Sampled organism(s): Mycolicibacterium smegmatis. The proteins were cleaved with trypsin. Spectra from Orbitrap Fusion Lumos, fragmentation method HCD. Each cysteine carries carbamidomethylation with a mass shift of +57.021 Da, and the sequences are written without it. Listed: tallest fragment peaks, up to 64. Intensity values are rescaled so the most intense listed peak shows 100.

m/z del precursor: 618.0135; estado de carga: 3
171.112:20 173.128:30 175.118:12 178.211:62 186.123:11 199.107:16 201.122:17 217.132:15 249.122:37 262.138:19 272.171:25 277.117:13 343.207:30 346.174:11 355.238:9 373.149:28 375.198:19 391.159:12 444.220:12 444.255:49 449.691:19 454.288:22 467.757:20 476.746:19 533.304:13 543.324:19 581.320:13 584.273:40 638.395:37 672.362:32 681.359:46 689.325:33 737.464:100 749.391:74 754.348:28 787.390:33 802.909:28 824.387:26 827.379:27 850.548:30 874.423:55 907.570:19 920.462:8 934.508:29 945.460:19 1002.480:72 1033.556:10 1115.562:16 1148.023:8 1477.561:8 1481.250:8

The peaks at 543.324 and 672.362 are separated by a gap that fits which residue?
Subtraction gives 129.038, which matches the residue mass of glutamate (E) (129.043).

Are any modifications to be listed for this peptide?
No modification to report.

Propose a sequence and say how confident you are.
AVRTPLVIGASDEVTAPR
How sure: near certain
Alternative assignments: none found

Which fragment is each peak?
175.118 y1, 272.171 y2, 343.207 y3, 444.255 y4, 543.324 y5, 672.362 y6, 787.390 y7, 874.423 y8, 945.460 y9, 1002.480 y10, 1115.562 y11, 171.112 b2, 638.395 b6, 737.464 b7, 850.548 b8, 907.570 b9, 454.288 b9^2+, 173.128 int(VT-CO), 199.107 int(TP), 201.122 int(VT)

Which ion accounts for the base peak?
m/z 737.464 is b7: the first 7 residues (AVRTPLV), charge 1+.

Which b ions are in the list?
b2, b6, b7, b8 and b9.

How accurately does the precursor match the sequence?
Against the calculated m/z of 618.0144, the error is -1.5 ppm.

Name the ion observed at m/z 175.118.
Ion: y1. m/z: 175.118. Corresponds to the last residue (R), charge 1+.